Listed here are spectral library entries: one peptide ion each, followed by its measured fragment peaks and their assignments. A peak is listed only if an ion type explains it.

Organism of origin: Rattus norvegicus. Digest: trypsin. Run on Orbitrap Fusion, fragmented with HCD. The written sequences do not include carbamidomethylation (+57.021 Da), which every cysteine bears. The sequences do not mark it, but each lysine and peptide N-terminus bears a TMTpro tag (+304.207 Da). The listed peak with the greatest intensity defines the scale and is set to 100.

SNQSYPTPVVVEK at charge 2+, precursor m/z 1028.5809
* 1172.721 31 <y8>
* 1082.542 22 <b7>
* 974.620 39 <y6>
* 884.442 55 <b5>
* 866.431 17 <b5-H2O>
* 856.447 33 <a5>
* 778.499 30 <y4>
* 721.379 57 <b4>
* 679.430 41 <y3>
* 634.348 29 <b3>
* 580.362 35 <y2>
* 451.320 100 <y1>
* 392.246 29 <b1>
* 305.214 39 <intact tag>
Estimated probability: 0.99

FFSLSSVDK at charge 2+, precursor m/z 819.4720
* 1187.626 24 <b8>
* 1186.662 12 <y8>
* 1054.590 9 <b7-H2O>
* 1039.596 18 <y7>
* 973.532 11 <b6>
* 955.520 15 <b6-H2O>
* 952.563 13 <y6>
* 886.499 22 <b5>
* 839.479 33 <y5>
* 799.466 32 <b4>
* 781.456 8 <b4-H2O>
* 771.471 10 <a4>
* 752.447 22 <y4>
* 686.383 52 <b3>
* 668.372 7 <b3-H2O>
* 665.415 15 <y3>
* 658.389 8 <a3>
* 599.351 30 <b2>
* 571.357 9 <a2>
* 566.347 36 <y2>
* 452.283 75 <b1>
* 451.320 100 <y1>
* 424.288 39 <a1>
* 305.214 49 <intact tag>
* 120.081 9 <imm. F>
Estimated probability: 0.99

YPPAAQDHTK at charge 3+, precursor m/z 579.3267
* 804.455 12 <b5>
* 733.420 9 <b4>
* 689.427 13 <y3>
* 634.850 29 <y9^2>
* 625.843 6 <y9-H2O^2>
* 565.330 6 <b2>
* 552.367 37 <y2>
* 468.278 100 <b1>
* 465.246 9 <PPAAQ internal>
* 451.320 46 <y1>
* 440.283 21 <a1>
* 345.216 8 <y3^2>
* 337.187 9 <PPAA internal>
* 336.212 15 <y3-H2O^2>
* 305.214 32 <intact tag>
* 266.150 9 <PPA internal>
Estimated probability: 0.99

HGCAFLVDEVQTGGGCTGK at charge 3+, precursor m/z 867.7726
* 1333.651 5 <b9>
* 1204.609 6 <b8>
* 1152.564 4 <y9-NH3>
* 1089.582 7 <b7>
* 1041.530 13 <y8>
* 990.514 16 <b6>
* 940.483 22 <y7>
* 883.462 9 <y6>
* 877.430 22 <b5>
* 849.435 6 <a5>
* 826.440 9 <y5>
* 769.419 7 <y4>
* 730.362 16 <b4>
* 667.330 18 <b9^2>
* 659.325 9 <b3>
* 609.389 26 <y3>
* 602.808 37 <b8^2>
* 545.295 12 <b7^2>
* 508.341 35 <y2>
* 499.295 5 <b2>
* 495.761 54 <b6^2>
* 451.320 14 <y1>
* 442.273 18 <b1>
* 439.219 100 <b5^2>
* 414.278 4 <a1>
* 365.685 80 <b4^2>
* 344.145 9 <VDE internal>
* 330.166 24 <b3^2>
* 328.187 4 <LVD internal>
* 305.214 7 <intact tag>
* 245.077 10 <DE internal>
* 215.103 4 <VD internal>
Estimated probability: 0.99

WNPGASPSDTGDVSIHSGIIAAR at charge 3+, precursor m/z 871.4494
* 1397.756 7 <y14 isotope>
* 1396.752 7 <y14>
* 1295.705 10 <y13>
* 1238.689 7 <y12>
* 1123.658 14 <y11>
* 1024.589 34 <y10>
* 937.557 17 <y9>
* 917.479 32 <b6>
* 899.469 8 <b6-H2O>
* 830.447 30 <b5>
* 824.473 58 <y8>
* 802.452 10 <a5>
* 759.410 15 <b4>
* 687.414 52 <y7>
* 605.336 100 <b2>
* 600.382 23 <y6>
* 577.341 11 <a2>
* 573.214 16 <PSDTGD internal>
* 491.293 30 <b1>
* 463.299 14 <a1>
* 430.277 11 <y4>
* 412.740 21 <y8^2>
* 403.735 13 <y8-H2O^2>
* 387.151 7 <SPSD internal>
* 317.193 12 <y3>
* 313.150 8 <PGAS internal>
* 305.214 20 <intact tag>
* 300.119 15 <PSD internal>
* 225.098 8 <HS internal>
* 185.092 8 <SP internal>
* 175.119 22 <y1>
Estimated probability: 0.99